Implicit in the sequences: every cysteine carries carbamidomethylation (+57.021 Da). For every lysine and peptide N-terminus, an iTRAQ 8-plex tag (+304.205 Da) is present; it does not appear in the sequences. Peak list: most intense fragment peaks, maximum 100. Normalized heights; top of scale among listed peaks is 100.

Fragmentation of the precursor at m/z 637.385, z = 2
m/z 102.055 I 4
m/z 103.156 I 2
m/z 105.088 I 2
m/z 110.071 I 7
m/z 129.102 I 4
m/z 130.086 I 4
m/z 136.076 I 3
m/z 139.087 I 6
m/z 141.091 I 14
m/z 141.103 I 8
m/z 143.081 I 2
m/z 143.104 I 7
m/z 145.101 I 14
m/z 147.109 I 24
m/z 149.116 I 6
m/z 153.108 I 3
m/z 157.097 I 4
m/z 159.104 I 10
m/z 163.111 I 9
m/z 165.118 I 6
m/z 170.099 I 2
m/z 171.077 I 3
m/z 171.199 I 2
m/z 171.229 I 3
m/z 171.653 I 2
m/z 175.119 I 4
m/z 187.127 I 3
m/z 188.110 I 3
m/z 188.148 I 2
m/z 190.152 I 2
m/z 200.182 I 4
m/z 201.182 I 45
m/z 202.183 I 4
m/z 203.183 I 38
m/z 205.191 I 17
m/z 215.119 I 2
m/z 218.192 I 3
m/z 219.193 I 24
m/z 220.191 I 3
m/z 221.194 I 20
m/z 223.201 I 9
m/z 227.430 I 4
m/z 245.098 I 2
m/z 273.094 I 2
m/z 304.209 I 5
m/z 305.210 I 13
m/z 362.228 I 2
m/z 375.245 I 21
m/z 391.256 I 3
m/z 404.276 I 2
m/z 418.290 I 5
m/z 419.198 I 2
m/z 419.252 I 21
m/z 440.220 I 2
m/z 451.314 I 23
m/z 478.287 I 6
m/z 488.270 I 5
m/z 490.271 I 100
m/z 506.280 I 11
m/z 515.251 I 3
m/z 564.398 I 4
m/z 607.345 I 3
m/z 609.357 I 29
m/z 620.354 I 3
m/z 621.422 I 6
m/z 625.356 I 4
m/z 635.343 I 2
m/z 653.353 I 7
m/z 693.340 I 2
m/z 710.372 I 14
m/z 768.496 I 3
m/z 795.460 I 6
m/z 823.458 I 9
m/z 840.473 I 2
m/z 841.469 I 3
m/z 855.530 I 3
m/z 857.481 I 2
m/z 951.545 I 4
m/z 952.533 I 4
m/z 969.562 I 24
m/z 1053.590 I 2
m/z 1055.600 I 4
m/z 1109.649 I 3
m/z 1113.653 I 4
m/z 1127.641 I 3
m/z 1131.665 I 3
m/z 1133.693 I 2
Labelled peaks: [(451.314, "y1 +K"), (564.398, "y2 +L"), (621.422, "y3 +G"), (768.496, "y4 +F"), (855.530, "y5 +S"), (362.228, "b1 +G"), (419.252, "b2 +G"), (506.280, "b3 +S"), (653.353, "b4 +F"), (710.372, "b5 +G"), (823.458, "b6 +L"), (488.270, "b3-H2O"), (635.343, "b4-H2O"), (391.256, "a2"), (478.287, "a3"), (625.356, "a4"), (795.460, "a6"), (305.210, "intact tag")]
Matches:
#1 GGSFGLK [40%]
#2 GGSGFLK [35%]
#3 something unlisted [25%]
The order of two neighbouring residues is in doubt.
Measured neutral mass: 1272.755 Da

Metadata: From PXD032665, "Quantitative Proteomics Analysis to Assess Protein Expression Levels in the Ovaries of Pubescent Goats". Sampled organism(s): Capra hircus. Sample details: strain: Anhui white goat; material: ovary; itraq mix: prepubertal and pubertal ovaries. Enzymatic digestion was performed using trypsin. Instrument of acquisition: Q Exactive HF.